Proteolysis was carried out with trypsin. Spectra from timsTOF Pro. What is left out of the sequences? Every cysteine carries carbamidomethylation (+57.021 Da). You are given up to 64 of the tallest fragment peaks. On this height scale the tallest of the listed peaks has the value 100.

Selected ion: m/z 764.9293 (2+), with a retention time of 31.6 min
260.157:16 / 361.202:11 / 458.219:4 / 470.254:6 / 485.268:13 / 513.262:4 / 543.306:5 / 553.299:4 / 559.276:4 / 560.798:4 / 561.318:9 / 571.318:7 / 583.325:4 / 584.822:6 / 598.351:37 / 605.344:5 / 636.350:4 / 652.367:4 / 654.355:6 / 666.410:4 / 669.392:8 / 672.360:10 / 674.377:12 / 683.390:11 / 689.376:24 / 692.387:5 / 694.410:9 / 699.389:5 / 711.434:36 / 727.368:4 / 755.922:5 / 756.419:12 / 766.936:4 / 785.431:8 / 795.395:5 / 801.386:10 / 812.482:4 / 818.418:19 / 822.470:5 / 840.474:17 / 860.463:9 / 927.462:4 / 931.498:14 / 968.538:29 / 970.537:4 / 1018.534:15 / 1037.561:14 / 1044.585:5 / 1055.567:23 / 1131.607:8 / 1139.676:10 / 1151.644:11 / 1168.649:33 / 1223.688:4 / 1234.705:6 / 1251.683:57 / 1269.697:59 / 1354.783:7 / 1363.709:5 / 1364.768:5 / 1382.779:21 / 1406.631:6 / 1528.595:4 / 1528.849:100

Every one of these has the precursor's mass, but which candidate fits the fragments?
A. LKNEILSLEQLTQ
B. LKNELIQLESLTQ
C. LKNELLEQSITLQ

Option C. b and y ions that find a matching peak: 10 for A, 10 for B and 17 for C.

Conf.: confident
Peak identities: 260.157 [y(2)+]; 361.202 [y(3)+]; 561.318 [y(5)+]; 689.376 [y(6)+]; 818.418 [y(7)+]; 931.498 [y(8)+]; 1044.585 [y(9)+]; 485.268 [b(4)+]; 598.351 [b(5)+]; 711.434 [b(6)+]; 840.474 [b(7)+]; 968.538 [b(8)+]; 1055.567 [b(9)+]; 1168.649 [b(10)+]; 584.822 [b(10)++]; 1269.697 [b(11)+]; 1382.779 [b(12)+]; 543.306 [y(5)-H2O+]; 801.386 [y(7)-NH3+]; 694.410 [b(6)-NH3+]; 822.470 [b(7)-H2O+]; 1037.561 [b(9)-H2O+]; 1251.683 [b(11)-H2O+]; 1364.768 [b(12)-H2O+]; 812.482 [a(7)+]; 1354.783 [a(12)+]; 755.922 [precursor-H2O++]; 756.419 [precursor-NH3++]; 1528.849 [precursor+]; 458.219 [internal LEQS]; 470.254 [internal NELL]